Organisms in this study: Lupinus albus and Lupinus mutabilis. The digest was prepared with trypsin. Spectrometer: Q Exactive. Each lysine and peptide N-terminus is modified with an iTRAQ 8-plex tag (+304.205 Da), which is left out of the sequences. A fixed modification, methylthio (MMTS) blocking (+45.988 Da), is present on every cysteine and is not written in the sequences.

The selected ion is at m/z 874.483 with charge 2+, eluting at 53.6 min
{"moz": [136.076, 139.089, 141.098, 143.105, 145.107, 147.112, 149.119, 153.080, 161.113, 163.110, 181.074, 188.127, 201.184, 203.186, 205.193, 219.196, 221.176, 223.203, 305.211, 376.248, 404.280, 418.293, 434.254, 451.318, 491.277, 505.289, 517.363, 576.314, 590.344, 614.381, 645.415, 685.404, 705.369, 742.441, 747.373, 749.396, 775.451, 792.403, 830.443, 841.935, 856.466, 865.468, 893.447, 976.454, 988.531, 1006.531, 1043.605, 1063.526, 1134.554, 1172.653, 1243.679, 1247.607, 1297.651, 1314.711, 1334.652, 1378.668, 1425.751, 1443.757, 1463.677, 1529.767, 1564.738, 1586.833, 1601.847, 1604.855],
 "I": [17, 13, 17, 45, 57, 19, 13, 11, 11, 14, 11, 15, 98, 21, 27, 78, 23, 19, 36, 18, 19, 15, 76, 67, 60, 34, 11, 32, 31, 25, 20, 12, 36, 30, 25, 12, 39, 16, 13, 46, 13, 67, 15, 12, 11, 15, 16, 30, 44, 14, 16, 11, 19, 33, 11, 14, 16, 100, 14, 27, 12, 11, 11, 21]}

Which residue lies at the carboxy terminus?
Lysine (K).

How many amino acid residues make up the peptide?
Length: 11 residues.

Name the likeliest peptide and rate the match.
* EAAESTLGAYK [90%]

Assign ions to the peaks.
136.076 = immonium Y, 305.211 = intact tag, 434.254 = b1, 451.318 = y1, 505.289 = b2, 614.381 = y2, 705.369 = b4, 742.441 = y4, 792.403 = b5, 865.468 = parent-H2O^2+, 893.447 = b6, 988.531 = b7-H2O, 1006.531 = b7, 1043.605 = y7, 1172.653 = y8, 1243.679 = y9, 1297.651 = b10, 1314.711 = y10